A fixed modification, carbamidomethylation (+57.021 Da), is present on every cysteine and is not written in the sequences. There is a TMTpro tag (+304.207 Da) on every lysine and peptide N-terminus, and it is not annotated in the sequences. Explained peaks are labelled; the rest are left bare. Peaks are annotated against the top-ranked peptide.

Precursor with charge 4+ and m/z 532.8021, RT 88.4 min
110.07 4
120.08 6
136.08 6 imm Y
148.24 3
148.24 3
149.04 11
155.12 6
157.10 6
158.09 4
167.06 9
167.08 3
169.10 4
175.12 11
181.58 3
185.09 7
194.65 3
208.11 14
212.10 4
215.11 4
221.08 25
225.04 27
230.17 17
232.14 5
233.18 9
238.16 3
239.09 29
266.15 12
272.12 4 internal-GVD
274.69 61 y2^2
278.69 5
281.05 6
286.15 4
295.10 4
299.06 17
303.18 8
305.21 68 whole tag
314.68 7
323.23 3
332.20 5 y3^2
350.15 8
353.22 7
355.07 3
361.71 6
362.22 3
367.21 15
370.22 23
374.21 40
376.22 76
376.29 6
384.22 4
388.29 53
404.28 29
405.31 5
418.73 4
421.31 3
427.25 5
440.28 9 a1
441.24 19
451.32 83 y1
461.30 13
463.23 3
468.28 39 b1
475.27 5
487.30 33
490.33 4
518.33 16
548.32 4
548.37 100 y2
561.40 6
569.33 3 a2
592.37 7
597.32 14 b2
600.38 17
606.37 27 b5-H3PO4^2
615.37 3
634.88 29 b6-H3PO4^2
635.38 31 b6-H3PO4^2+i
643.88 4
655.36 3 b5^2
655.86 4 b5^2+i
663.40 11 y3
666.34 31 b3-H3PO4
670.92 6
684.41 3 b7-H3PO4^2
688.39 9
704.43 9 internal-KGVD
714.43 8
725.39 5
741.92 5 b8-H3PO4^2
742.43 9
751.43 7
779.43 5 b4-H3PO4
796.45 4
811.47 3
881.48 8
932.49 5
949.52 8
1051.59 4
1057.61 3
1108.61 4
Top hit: YES[Phospho]LKGVDPK (confident)
Modifications: phosphorylation on S3; Formula: C75[13C]21H158N15[15N]6O29P; Share of listed intensity explained: 41%; Backbone bonds with an ion: 6 of 9; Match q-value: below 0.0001; Protein: Large ribosomal subunit protein eL29 (RPL29, P47914); Precursor neutral mass: 2127.179 Da; Residues whose order the peaks leave open: S3-K5, G6-V7

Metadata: The material is from Homo sapiens. The enzyme used for digestion was trypsin. Fragmentation by HCD; spectra measured on Orbitrap Fusion Lumos.